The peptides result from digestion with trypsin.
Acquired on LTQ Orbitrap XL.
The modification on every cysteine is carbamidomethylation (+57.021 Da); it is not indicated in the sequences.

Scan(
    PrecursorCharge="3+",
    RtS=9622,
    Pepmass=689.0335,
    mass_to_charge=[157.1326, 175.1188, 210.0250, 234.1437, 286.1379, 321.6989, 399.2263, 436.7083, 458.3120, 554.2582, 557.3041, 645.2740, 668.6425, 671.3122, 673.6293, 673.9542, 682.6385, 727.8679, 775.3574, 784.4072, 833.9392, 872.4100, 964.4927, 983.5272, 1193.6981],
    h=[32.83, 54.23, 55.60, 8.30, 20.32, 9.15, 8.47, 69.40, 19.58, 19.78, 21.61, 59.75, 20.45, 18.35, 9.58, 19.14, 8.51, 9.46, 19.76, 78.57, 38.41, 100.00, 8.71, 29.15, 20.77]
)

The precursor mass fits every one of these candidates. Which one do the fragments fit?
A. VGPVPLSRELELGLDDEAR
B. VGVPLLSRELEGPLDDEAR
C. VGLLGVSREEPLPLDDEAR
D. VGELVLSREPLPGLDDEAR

The answer is VGELVLSREPLPGLDDEAR, option D.

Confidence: strong
Peak identities: [(175.1188, "y1+"), (775.3574, "y7+"), (872.4100, "y8+"), (436.7083, "y8++"), (727.8679, "y13++"), (784.4072, "y14++"), (833.9392, "y15++"), (983.5272, "y18++"), (286.1379, "b3+"), (399.2263, "b4+"), (1193.6981, "b11+")]